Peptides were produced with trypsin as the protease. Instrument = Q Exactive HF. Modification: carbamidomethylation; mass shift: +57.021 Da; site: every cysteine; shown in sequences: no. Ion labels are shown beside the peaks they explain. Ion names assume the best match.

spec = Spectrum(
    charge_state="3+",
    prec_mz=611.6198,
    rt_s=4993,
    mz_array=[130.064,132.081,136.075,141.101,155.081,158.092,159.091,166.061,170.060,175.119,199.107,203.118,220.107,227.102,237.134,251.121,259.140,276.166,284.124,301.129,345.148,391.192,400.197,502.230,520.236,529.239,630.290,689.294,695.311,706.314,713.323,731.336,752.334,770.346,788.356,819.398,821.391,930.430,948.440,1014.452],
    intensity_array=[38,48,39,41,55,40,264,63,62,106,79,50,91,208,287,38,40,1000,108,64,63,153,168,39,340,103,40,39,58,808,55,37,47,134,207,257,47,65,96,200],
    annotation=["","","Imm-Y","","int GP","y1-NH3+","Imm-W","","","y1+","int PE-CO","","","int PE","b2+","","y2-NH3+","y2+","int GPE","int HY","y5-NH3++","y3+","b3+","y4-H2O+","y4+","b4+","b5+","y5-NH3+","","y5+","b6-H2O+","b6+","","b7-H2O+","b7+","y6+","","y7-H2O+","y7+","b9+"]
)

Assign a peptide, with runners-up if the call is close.
VHYETTGPEIWEDTR [99%]

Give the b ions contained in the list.
b2, b3, b4, b5, b6, b7 and b9.